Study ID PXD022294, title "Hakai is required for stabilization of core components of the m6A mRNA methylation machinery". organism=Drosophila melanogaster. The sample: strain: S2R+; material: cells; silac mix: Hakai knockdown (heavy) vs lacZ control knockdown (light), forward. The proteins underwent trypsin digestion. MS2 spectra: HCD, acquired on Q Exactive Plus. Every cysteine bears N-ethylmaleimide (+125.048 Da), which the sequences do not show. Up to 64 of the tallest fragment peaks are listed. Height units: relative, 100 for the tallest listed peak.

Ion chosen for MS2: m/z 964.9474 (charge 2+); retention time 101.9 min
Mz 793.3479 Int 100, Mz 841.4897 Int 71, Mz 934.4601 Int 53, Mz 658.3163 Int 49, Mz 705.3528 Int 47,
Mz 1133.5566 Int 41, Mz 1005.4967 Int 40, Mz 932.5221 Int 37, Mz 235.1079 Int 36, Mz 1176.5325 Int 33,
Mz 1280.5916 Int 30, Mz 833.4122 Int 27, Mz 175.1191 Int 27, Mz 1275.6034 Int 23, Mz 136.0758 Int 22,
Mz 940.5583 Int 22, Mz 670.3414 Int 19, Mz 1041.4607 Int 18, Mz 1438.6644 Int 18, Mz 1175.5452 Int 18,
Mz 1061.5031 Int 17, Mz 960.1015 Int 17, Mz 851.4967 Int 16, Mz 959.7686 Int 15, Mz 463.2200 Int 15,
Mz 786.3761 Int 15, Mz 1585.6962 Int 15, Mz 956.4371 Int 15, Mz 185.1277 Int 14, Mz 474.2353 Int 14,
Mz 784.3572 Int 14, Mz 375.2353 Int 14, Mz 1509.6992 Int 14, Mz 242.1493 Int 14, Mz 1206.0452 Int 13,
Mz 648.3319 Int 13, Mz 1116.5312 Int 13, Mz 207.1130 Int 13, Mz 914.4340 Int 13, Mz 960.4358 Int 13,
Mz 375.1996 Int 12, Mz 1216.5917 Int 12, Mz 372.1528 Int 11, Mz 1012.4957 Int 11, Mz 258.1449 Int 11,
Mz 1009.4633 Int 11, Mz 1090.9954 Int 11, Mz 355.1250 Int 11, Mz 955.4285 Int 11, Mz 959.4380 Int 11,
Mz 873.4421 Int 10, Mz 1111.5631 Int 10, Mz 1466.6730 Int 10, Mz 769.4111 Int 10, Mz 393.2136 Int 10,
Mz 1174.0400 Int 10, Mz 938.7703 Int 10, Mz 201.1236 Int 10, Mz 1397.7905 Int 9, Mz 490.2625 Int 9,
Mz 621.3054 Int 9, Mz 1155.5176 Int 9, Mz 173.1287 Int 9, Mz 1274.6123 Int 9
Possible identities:
1. YALDWM[Oxidation]QATQGGTDSLR - 99%
Modified residues: oxidation on M6
Molecular formula: C82H125N23O29S
Precursor mass error: +3.5 ppm
Backbone bonds with an ion: 12 of 16
Precursor neutral mass: 1927.880 Da
Residues the ladder does not order: Y1-A2, L3-D4, G12-T13, S15-L16
Labelled peaks:
Mz 793.3479 Int 100 (none), Mz 841.4897 Int 71 (none), Mz 934.4601 Int 53 (y9), Mz 658.3163 Int 49 (none), Mz 705.3528 Int 47 (y7),
Mz 1133.5566 Int 41 (y11), Mz 1005.4967 Int 40 (y10), Mz 932.5221 Int 37 (none), Mz 235.1079 Int 36 (b2), Mz 1176.5325 Int 33 (none),
Mz 1280.5916 Int 30 (y12), Mz 833.4122 Int 27 (y8), Mz 175.1191 Int 27 (y1), Mz 1275.6034 Int 23 (none), Mz 136.0758 Int 22 (immonium Y),
Mz 940.5583 Int 22 (none), Mz 670.3414 Int 19 (none), Mz 1041.4607 Int 18 (none), Mz 1438.6644 Int 18 (none), Mz 1175.5452 Int 18 (none),
Mz 1061.5031 Int 17 (none), Mz 960.1015 Int 17 (none), Mz 851.4967 Int 16 (none), Mz 959.7686 Int 15 (none), Mz 463.2200 Int 15 (b4),
Mz 786.3761 Int 15 (none), Mz 1585.6962 Int 15 (none), Mz 956.4371 Int 15 (parent-NH3 2+), Mz 185.1277 Int 14 (none), Mz 474.2353 Int 14 (none),
Mz 784.3572 Int 14 (none), Mz 375.2353 Int 14 (y3), Mz 1509.6992 Int 14 (none), Mz 242.1493 Int 14 (none), Mz 1206.0452 Int 13 (none),
Mz 648.3319 Int 13 (y6), Mz 1116.5312 Int 13 (y11-NH3), Mz 207.1130 Int 13 (a2), Mz 914.4340 Int 13 (none), Mz 960.4358 Int 13 (none),
Mz 375.1996 Int 12 (none), Mz 1216.5917 Int 12 (y12-CH4SO), Mz 372.1528 Int 11 (none), Mz 1012.4957 Int 11 (none), Mz 258.1449 Int 11 (none),
Mz 1009.4633 Int 11 (none), Mz 1090.9954 Int 11 (none), Mz 355.1250 Int 11 (none), Mz 955.4285 Int 11 (none), Mz 959.4380 Int 11 (none),
Mz 873.4421 Int 10 (none), Mz 1111.5631 Int 10 (none), Mz 1466.6730 Int 10 (y13), Mz 769.4111 Int 10 (none), Mz 393.2136 Int 10 (none),
Mz 1174.0400 Int 10 (none), Mz 938.7703 Int 10 (none), Mz 201.1236 Int 10 (none), Mz 1397.7905 Int 9 (none), Mz 490.2625 Int 9 (y4),
Mz 621.3054 Int 9 (none), Mz 1155.5176 Int 9 (none), Mz 173.1287 Int 9 (none), Mz 1274.6123 Int 9 (none)